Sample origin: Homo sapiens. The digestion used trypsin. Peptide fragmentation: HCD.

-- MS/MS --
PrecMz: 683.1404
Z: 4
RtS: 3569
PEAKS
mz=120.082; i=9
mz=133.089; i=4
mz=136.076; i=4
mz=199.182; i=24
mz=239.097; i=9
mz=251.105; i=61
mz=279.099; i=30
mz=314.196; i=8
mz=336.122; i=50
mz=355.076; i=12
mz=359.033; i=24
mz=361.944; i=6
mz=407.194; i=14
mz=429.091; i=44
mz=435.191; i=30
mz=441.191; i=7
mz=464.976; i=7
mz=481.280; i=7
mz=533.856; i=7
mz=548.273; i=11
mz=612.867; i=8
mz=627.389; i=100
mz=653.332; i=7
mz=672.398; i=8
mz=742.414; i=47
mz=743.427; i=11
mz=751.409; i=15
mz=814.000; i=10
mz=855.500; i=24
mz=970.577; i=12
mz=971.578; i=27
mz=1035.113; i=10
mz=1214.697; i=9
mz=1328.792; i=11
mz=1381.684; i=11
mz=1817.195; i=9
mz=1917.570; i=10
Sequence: DYGVLLEGSGLALRGLFIIDPNGVIK
Estimated confidence: fairly high, 90%
Modifications: none
Molecular formula: C126H205N31O36
Monoisotopic mass: 2728.5164 Da
Matched intensity: 60%
From protein: Thioredoxin-dependent peroxide reductase, mitochondrial (PRDX3, P30048)
Residues: 171-196
Species: Homo sapiens
Measured neutral mass: 2728.532 Da
Stretches of unproven order: D1-Y2, L6-E7, G8-G15, L16-I18, P21-K26
Fragment assignments: imm. F = 120.082 | imm. Y = 136.076 | a2 = 251.105 | b2 = 279.099 | y6(2+) = 314.196 | b3 = 336.122 | a4 = 407.194 | b4 = 435.191 | internal PNGVI = 481.280 | b5 = 548.273 | y6 = 627.389 | y7 = 742.414 | b15(2+) = 751.409 | y8 = 855.500 | y19(2+) = 970.577